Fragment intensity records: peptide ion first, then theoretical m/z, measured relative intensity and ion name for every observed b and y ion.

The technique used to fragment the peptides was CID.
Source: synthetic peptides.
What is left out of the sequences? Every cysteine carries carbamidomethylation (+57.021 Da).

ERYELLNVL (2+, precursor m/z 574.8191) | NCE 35
* 231.170 Th / 35 (y2)
* 286.151 Th / 8 (b2)
* 345.213 Th / 43 (y3)
* 346.174 Th / 7 (b5^2)
* 402.716 Th / 5 (b6^2)
* 449.214 Th / 6 (b3)
* 458.297 Th / 27 (y4)
* 459.738 Th / 66 (b7^2)
* 509.272 Th / 999 (b8^2)
* 571.381 Th / 1 (y5)
* 578.257 Th / 2 (b4)
* 691.341 Th / 48 (b5)
* 700.424 Th / 2 (y6)
* 804.425 Th / 133 (b6)
* 863.487 Th / 7 (y7)
* 918.468 Th / 129 (b7)
* 1017.536 Th / 61 (b8)
* 1019.588 Th / 2 (y8)

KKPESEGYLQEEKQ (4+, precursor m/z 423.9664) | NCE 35
* 129.102 Th / 64 (b2^2)
* 138.089 Th / 1 (y2^2)
* 147.076 Th / 25 (y1)
* 202.611 Th / 3 (y3^2)
* 242.150 Th / 42 (b4^2)
* 252.801 Th / 2 (b7^3)
* 257.197 Th / 6 (b2)
* 267.132 Th / 36 (y4^2)
* 275.171 Th / 48 (y2)
* 307.156 Th / 8 (b8^3)
* 331.161 Th / 134 (y5^2)
* 344.850 Th / 163 (b9^3)
* 354.250 Th / 12 (b3)
* 378.698 Th / 100 (b7^2)
* 387.703 Th / 658 (y6^2)
* 404.214 Th / 237 (y3)
* 430.551 Th / 105 (b11^3)
* 460.230 Th / 994 (b8^2)
* 469.235 Th / 11 (y7^2)
* 473.565 Th / 18 (b12^3)
* 483.293 Th / 16 (b4)
* 516.772 Th / 999 (b9^2)
* 522.255 Th / 73 (y13^3)
* 533.257 Th / 726 (y4)
* 562.267 Th / 42 (y9^2)
* 570.325 Th / 29 (b5)
* 580.801 Th / 190 (b10^2)
* 645.322 Th / 92 (b11^2)
* 661.315 Th / 119 (y5)
* 670.304 Th / 1 (y11^2)
* 699.367 Th / 6 (b6)
* 709.844 Th / 34 (b12^2)
* 756.389 Th / 1 (b7)
* 774.399 Th / 6 (y6)
* 919.452 Th / 2 (b8)
* 994.484 Th / 1 (y8)
* 1032.536 Th / 1 (b9)

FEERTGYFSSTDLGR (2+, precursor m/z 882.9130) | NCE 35
* 277.118 Th / 6 (b2)
* 345.224 Th / 420 (y3)
* 368.185 Th / 2 (y7^2)
* 406.161 Th / 13 (b3)
* 441.719 Th / 6 (y8^2)
* 442.201 Th / 17 (b7^2)
* 460.251 Th / 25 (y4)
* 515.735 Th / 14 (b8^2)
* 523.251 Th / 11 (y9^2)
* 551.762 Th / 20 (y10^2)
* 559.251 Th / 12 (b9^2)
* 561.299 Th / 24 (y5)
* 562.262 Th / 57 (b4)
* 602.286 Th / 7 (y11^2)
* 648.331 Th / 27 (y6)
* 653.291 Th / 12 (b11^2)
* 663.310 Th / 30 (b5)
* 680.336 Th / 236 (y12^2)
* 720.331 Th / 62 (b6)
* 744.857 Th / 999 (y13^2)
* 795.857 Th / 14 (b14^2)
* 809.379 Th / 59 (y14^2)
* 883.394 Th / 3 (b7)
* 1030.463 Th / 47 (b8)
* 1045.495 Th / 45 (y9)
* 1102.516 Th / 68 (y10)
* 1117.495 Th / 11 (b9)
* 1203.564 Th / 112 (y11)
* 1204.527 Th / 92 (b10)
* 1305.575 Th / 14 (b11)
* 1359.665 Th / 5 (y12)
* 1420.602 Th / 595 (b12)
* 1488.708 Th / 9 (y13)
* 1533.686 Th / 32 (b13)
* 1590.707 Th / 35 (b14)

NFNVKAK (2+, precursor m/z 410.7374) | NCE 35
* 147.113 Th / 46 (y1)
* 218.150 Th / 112 (y2)
* 262.119 Th / 309 (b2)
* 280.182 Th / 10 (y5^2)
* 346.245 Th / 104 (y3)
* 353.716 Th / 418 (y6^2)
* 376.162 Th / 83 (b3)
* 445.313 Th / 167 (y4)
* 475.230 Th / 86 (b4)
* 559.356 Th / 999 (y5)
* 603.325 Th / 17 (b5)
* 674.362 Th / 81 (b6)
* 706.425 Th / 87 (y6)

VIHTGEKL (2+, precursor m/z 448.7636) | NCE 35
* 132.102 Th / 12 (y1)
* 213.160 Th / 77 (b2)
* 226.137 Th / 1 (b4^2)
* 254.648 Th / 1 (b5^2)
* 260.197 Th / 46 (y2)
* 342.687 Th / 999 (y6^2)
* 350.219 Th / 202 (b3)
* 383.216 Th / 177 (b7^2)
* 389.239 Th / 13 (y3)
* 399.229 Th / 114 (y7^2)
* 508.288 Th / 8 (b5)
* 547.309 Th / 247 (y5)
* 637.330 Th / 156 (b6)
* 684.367 Th / 512 (y6)
* 765.425 Th / 86 (b7)
* 797.452 Th / 17 (y7)

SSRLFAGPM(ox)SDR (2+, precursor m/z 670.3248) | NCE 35
* 290.146 Th / 46 (y2)
* 331.172 Th / 197 (b3)
* 360.195 Th / 55 (b7^2)
* 375.166 Th / 48 (y7^2)
* 377.178 Th / 64 (y3)
* 444.257 Th / 158 (b4)
* 448.700 Th / 32 (y8^2)
* 482.239 Th / 66 (b9^2)
* 505.242 Th / 82 (y9^2)
* 524.213 Th / 128 (y4)
* 583.269 Th / 191 (b11^2)
* 583.293 Th / 191 (y10^2)
* 591.325 Th / 280 (b5)
* 621.266 Th / 331 (y5)
* 678.288 Th / 175 (y6)
* 719.383 Th / 180 (b7)
* 749.325 Th / 279 (y7)
* 816.436 Th / 81 (b8)
* 896.393 Th / 210 (y8)
* 963.472 Th / 112 (b9)
* 1009.477 Th / 279 (y9)
* 1050.504 Th / 48 (b10)
* 1165.531 Th / 999 (b11)
* 1165.578 Th / 999 (y10)
* 1252.610 Th / 6 (y11)

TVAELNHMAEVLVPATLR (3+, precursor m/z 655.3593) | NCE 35
* 201.123 Th / 6 (b2)
* 272.160 Th / 5 (b3)
* 279.174 Th / 50 (y5^2)
* 288.203 Th / 6 (y2)
* 328.708 Th / 28 (y6^2)
* 383.198 Th / 5 (b7^2)
* 385.250 Th / 6 (y7^2)
* 389.251 Th / 16 (y3)
* 401.203 Th / 8 (b4)
* 434.784 Th / 9 (y8^2)
* 448.718 Th / 2 (b8^2)
* 460.288 Th / 25 (y4)
* 484.237 Th / 7 (b9^2)
* 499.306 Th / 9 (y9^2)
* 514.287 Th / 14 (b5)
* 534.824 Th / 9 (y10^2)
* 548.758 Th / 53 (b10^2)
* 557.341 Th / 808 (y5)
* 598.292 Th / 564 (b11^2)
* 600.344 Th / 10 (y11^2)
* 656.409 Th / 1 (y6)
* 668.874 Th / 7 (y12^2)
* 704.369 Th / 999 (b13^2)
* 752.895 Th / 13 (b14^2)
* 765.389 Th / 2 (b7)
* 769.493 Th / 108 (y7)
* 782.437 Th / 4 (y14^2)
* 788.414 Th / 21 (b15^2)
* 846.959 Th / 5 (y15^2)
* 868.561 Th / 13 (y8)
* 882.477 Th / 26 (y16^2)
* 895.479 Th / 12 (b17^2)
* 896.429 Th / 9 (b8)
* 932.011 Th / 2 (y17^2)
* 967.467 Th / 14 (b9)
* 997.604 Th / 12 (y9)
* 1068.641 Th / 12 (y10)
* 1096.509 Th / 50 (b10)
* 1195.578 Th / 58 (b11)
* 1199.682 Th / 1 (y11)
* 1308.662 Th / 25 (b12)
* 1407.730 Th / 21 (b13)